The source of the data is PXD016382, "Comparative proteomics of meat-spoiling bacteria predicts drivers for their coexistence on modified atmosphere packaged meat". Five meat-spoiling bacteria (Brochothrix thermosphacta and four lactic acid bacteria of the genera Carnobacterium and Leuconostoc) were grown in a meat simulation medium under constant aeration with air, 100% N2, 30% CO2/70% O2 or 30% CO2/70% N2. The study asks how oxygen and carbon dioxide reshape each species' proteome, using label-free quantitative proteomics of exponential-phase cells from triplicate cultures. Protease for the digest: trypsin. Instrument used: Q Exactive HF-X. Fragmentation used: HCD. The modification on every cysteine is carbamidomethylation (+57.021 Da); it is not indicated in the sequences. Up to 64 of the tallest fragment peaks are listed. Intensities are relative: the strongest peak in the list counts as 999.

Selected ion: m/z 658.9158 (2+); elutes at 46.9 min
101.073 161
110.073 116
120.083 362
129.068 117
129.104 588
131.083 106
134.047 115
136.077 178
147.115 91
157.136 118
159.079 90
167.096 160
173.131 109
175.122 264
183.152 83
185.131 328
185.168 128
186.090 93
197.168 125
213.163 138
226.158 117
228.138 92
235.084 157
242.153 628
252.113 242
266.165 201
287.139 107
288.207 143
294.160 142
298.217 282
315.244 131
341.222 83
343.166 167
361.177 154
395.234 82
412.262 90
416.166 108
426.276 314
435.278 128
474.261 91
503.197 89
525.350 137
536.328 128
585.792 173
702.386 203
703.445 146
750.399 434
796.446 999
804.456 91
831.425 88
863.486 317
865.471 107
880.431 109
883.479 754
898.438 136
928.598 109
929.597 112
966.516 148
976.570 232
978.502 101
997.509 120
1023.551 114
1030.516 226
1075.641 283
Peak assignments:
136.077 imm(Y)
175.122 y1
288.207 y2
750.399 y8
863.486 y9
976.570 y10
1075.641 y11
Hits:
- KIVILGAGYGGLR (near certain, 99%)
Mods: none
Chemical formula: C61H105N17O15
Theoretical neutral mass: 1315.7976 Da
Precursor mass error: +14.8 ppm
Bonds covered: 6 of 12
Precursor neutral mass: 1315.817 Da
Likely co-fragmented peptide: GAGTM[Oxidation]SPYTFLR, charge 2, m/z 658.83; its peaks: b2 129.068, b3 186.090, b4 287.139, y3 435.278, y4 536.328, y6 796.446, y7 883.479, y8 1030.516